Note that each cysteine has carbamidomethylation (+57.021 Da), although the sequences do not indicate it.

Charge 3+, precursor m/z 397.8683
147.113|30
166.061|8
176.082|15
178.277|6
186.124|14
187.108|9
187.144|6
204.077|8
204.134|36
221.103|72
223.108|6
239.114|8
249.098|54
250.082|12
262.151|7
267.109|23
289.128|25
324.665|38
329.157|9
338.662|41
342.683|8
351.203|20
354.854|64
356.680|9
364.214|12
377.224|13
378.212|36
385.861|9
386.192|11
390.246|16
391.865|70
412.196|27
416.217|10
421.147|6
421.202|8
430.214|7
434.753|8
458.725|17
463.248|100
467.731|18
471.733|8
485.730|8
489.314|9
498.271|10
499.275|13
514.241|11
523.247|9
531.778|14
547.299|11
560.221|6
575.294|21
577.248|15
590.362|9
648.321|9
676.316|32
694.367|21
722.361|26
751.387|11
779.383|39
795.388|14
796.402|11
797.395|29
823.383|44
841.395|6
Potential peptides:
1. EHGDRVFFGK (0.99)
Calculated monoisotopic mass: 1190.5833 Da; Precursor mass error: -0.2 ppm; Share of listed intensity explained: 55%; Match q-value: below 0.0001; From protein: Activating signal cointegrator 1 complex subunit 3 (ASCC3, Q8N3C0); Location: 156-165; Organism: Homo sapiens
Fragment matches: 147.113 = y1+, 186.124 = y2-H2O+, 187.108 = y2-NH3+, 204.134 = y2+, 239.114 = a2+, 249.098 = b2-H2O+, 267.109 = b2+, 289.128 = b5-H2O++, 329.157 = int. GDR, 338.662 = b6-H2O++, 351.203 = y3+, 354.854 = y9+++, 377.224 = y6++, 391.865 = precursor-H2O+++, 412.196 = b7-H2O++, 421.147 = b4-H2O+, 421.202 = b7++, 463.248 = y8++, 485.730 = b8-H2O++, 498.271 = y4+, 514.241 = b9-H2O++, 523.247 = b9++, 531.778 = y9++, 577.248 = b5-H2O+, 676.316 = b6-H2O+, 823.383 = b7-H2O+, 841.395 = b7+

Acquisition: Species in the dataset: Homo sapiens and Mus musculus. Recorded for this sample: genotype: JMJD5 wild type. The protein sample was treated with trypsin for digestion. Spectra were recorded on Orbitrap Fusion Lumos using HCD fragmentation.